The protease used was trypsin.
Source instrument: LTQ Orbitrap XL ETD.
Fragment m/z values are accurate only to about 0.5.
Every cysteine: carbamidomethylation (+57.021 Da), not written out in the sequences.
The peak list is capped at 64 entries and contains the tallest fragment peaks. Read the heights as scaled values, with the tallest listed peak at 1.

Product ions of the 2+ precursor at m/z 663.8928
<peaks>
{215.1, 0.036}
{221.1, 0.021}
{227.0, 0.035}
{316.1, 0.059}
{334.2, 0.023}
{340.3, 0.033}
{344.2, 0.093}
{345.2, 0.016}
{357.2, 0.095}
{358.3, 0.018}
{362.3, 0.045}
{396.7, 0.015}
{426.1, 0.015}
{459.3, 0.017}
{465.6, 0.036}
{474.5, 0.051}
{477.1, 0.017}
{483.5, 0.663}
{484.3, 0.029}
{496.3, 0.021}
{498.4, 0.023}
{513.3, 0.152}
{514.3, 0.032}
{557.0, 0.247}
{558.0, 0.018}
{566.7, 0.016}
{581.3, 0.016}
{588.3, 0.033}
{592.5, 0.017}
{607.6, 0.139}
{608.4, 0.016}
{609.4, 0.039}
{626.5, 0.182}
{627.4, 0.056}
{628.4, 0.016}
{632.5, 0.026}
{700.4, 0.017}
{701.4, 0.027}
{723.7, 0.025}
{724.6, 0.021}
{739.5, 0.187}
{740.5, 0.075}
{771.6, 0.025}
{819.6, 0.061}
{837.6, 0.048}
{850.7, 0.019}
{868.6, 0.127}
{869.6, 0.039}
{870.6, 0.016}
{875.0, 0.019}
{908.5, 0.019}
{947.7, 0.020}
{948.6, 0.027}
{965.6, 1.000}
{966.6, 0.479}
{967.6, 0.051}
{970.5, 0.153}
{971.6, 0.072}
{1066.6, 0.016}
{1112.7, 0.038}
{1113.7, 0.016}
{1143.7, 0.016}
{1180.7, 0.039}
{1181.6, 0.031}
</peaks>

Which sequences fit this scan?
(+42.01)-ATFPELLRPLK
P(correct): 0.99

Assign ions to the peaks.
y8 (965.6), y8 2+ (483.5), y8 iso1 (966.6), y9 2+ (557.0), y6 (739.5), y5 (626.5), b8 (970.5), y4 (513.3), y10 2+ (607.6), y7 (868.6), y3 (357.2), b3-H2O (344.2), y6 iso1 (740.5), b8 iso1 (971.6), y5 iso1 (627.4), b3 (362.3), y7 iso1 (869.6), y5-NH3 (609.4), b10 (1180.7), y9 (1112.7), b2 (215.1), y3-NH3 (340.3), b5 (588.3), y4 iso1 (514.3), b10 iso1 (1181.6), b6 (701.4), y8-NH3 (948.6), a3 (334.2), y4-NH3 (496.3), y3 iso1 (358.3), b4 (459.3), y9 iso1 (1113.7)